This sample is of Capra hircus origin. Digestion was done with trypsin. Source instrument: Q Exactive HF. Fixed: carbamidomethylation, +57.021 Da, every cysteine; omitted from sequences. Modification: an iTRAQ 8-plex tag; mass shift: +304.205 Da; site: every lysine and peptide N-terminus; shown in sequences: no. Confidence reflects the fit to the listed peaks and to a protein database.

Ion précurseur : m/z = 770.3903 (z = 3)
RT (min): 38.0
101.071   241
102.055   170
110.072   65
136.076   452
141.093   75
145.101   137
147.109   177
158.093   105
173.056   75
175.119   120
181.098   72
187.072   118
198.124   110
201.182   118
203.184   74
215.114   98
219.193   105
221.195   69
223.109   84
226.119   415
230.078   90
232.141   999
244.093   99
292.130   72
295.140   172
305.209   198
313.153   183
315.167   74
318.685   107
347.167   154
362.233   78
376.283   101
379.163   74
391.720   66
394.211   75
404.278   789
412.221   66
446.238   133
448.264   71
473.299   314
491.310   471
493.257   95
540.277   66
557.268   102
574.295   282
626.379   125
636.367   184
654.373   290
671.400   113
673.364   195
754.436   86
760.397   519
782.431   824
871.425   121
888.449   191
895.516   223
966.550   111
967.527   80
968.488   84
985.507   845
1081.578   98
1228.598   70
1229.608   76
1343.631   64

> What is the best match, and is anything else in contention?
VSYQLADGGEPQSVQVDGR (confidence 0.99)

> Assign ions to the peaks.
175.12 y1, 232.14 y2, 347.17 y3, 446.24 y4, 574.30 y5, 673.36 y6, 760.40 y7, 888.45 y8, 985.51 y9, 493.26 y9²⁺, 1228.60 y12, 1343.63 y13, 404.28 b1, 491.31 b2, 654.37 b3, 782.43 b4, 895.52 b5, 966.55 b6, 1081.58 b7, 158.09 y1-NH3, 215.11 y2-NH3, 557.27 y5-NH3, 871.43 y8-NH3, 968.49 y9-NH3, 473.30 b2-H2O, 636.37 b3-H2O, 376.28 a1, 626.38 a3, 754.44 a4, 173.06 DG internal, 187.07 AD internal, 198.12 PQ-CO internal, 226.12 PQ internal, 230.08 DGG internal, 244.09 ADG internal, 292.13 YQ internal, 295.14 PQS-H2O internal, 313.15 PQS internal, 315.17 QSV internal, 379.16 SYQ internal, 412.22 PQSV internal, 540.28 PQSVQ internal, 101.07 imm. Q, 102.06 imm. E, 136.08 imm. Y, 1229.61 y12 isotope

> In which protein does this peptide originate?
Tenascin XB (A0A8C2S995), residues 298 to 316; number of other genes with the same peptide: 2.

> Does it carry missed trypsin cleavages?
None present.